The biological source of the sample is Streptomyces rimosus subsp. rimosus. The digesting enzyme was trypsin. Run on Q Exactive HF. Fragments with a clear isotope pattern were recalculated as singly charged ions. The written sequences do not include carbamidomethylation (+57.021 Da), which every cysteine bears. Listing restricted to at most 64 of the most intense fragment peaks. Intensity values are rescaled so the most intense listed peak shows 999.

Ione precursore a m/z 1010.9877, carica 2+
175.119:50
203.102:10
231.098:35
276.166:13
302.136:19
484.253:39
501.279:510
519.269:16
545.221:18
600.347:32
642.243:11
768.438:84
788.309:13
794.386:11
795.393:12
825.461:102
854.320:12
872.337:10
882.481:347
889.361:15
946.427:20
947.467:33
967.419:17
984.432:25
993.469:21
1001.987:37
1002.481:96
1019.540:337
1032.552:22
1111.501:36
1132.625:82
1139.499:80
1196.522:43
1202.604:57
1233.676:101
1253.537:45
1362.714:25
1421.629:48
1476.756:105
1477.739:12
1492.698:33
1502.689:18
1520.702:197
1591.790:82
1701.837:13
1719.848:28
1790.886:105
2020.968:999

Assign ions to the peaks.
175.119 y1
276.166 y2
501.279 y4
600.347 y5
768.438 y7
825.461 y8
882.481 y9
1019.540 y10
1132.625 y11
1233.676 y12
1362.714 y13
1476.756 y14
1591.790 y15
1719.848 y16
1790.886 y17
231.098 b2
302.136 b3
545.221 b5
788.309 b7
889.361 b8
1139.499 b10
1196.522 b11
1253.537 b12
1421.629 b14
1520.702 b15
484.253 y4-17
1701.837 y16-18
642.243 b6-17
872.337 b8-17
984.432 b9-18
1502.689 b15-18
203.102 a2
1111.501 a10
1492.698 a15
1001.987 p-18(2+)
1002.481 p-17(2+)
2020.968 p

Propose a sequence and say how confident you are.
TEAQDNETLHGGPAVPQTR (confidence 99%)

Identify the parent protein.
Arginine repressor (argR, A0ABY3ZCD3), residues 2 to 20.

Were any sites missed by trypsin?
No missed cleavages.